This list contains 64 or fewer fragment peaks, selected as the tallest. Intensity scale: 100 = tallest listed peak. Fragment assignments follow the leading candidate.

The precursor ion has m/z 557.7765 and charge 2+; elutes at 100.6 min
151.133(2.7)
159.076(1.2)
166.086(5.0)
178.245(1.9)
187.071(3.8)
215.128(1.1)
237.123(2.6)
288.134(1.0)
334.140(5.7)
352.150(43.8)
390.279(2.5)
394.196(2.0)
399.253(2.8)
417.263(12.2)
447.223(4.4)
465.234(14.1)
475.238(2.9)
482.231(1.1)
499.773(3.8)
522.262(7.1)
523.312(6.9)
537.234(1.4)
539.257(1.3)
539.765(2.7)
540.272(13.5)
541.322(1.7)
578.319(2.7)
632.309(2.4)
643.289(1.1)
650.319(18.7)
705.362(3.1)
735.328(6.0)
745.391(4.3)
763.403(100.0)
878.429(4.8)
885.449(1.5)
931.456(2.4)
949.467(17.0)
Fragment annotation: {"763.403": "b6", "352.150": "y3", "650.319": "b5", "949.467": "b8", "465.234": "y4", "334.140": "y3-H2O", "166.086": "y1", "878.429": "b7", "447.223": "y4-H2O", "745.391": "b6-H2O", "187.071": "DA internal", "578.319": "y5", "237.123": "y2", "931.456": "b8-H2O", "632.309": "b5-H2O", "537.234": "b4", "159.076": "DA-CO internal"}
Hits:
* EYPFILDAF | almost certain
Formula: C56H75N9O15; Calculated monoisotopic mass: 1113.5383 Da; Share of listed intensity explained: 75%; Protein: Exosome RNA helicase MTR4 (MTREX, P42285); Residues: 135-143; Neutral mass: 1113.538 Da; Residues the ladder does not order: E1-F4

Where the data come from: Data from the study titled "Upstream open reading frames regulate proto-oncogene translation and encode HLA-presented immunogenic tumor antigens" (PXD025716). organism=Homo sapiens. The sample: material: CD34-enriched hematopoietic progenitor cells from mobilized blood; clinical group: benign (no hematological malignancy); extract: HLA class I peptides (W6/32 immunoaffinity); method: nano-LC-MS/MS, Orbitrap Fusion Lumos, CID, positive. Sample preparation did not include digestion with a protease. Fragmentation | CID.